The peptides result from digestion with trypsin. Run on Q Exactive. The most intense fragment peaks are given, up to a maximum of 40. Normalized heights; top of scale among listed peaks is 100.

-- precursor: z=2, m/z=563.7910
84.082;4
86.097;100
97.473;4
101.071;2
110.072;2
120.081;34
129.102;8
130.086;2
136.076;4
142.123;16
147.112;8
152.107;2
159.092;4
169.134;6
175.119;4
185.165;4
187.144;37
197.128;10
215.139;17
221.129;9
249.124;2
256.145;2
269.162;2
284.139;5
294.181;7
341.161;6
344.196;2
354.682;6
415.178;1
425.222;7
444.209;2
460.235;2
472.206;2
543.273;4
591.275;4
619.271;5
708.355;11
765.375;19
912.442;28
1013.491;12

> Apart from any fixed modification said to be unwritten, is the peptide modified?
No, none to report.

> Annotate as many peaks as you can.
147.112 is y1 +K, 294.181 is y2 +F, 425.222 is y3 +M, 708.355 is y5 +PW, 354.682 is y5^2, 765.375 is y6 +G, 912.442 is y7 +F, 1013.491 is y8 +T, 215.139 is b2 +IT, 129.102 is y1-H2O, 130.086 is y1-NH3, 197.128 is b2-H2O, 344.196 is b3-H2O, 187.144 is a2, 221.129 is int TF-CO, 249.124 is int TF, 256.145 is int PW-CO, 284.139 is int PW, 341.161 is int GPW, 415.178 is int PWM, 84.082 is immonium K-NH3, 86.097 is immonium L/I, 120.081 is immonium F, 159.092 is immonium W

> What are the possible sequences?
ITFGPWMFK
Confidence in the match: high, 99%

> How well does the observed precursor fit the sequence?
The calculated m/z equals 563.7913; accordingly, the error equals -0.6 ppm.